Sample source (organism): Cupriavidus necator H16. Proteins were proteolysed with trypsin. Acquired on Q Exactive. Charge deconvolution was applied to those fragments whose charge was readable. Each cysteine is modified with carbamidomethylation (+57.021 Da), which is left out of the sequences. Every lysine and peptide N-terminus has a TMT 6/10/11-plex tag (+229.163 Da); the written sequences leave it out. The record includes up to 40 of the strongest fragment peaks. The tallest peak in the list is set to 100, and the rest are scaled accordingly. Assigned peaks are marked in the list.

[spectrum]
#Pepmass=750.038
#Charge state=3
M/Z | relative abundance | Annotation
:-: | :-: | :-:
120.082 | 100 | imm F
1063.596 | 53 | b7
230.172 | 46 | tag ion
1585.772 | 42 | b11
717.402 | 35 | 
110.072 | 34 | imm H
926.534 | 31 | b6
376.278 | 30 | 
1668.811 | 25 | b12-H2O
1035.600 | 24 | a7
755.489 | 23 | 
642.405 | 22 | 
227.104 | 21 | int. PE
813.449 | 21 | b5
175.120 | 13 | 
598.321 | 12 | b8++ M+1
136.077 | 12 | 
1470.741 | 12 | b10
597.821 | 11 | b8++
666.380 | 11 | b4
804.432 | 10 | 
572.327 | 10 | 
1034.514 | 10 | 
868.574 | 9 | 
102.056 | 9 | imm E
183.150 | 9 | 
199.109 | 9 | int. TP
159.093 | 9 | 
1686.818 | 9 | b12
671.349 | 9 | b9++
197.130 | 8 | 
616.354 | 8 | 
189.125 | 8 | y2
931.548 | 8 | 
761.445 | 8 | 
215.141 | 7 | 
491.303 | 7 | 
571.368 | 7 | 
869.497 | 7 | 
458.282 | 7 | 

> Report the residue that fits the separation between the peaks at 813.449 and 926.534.
The spacing of 113.085 matches leucine or isoleucine (L/I), whose residue mass is 113.084.

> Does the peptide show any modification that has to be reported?
No modification to report.

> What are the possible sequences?
ELHGFIHMFEDTPEFVA
Match confidence: almost certain, 99%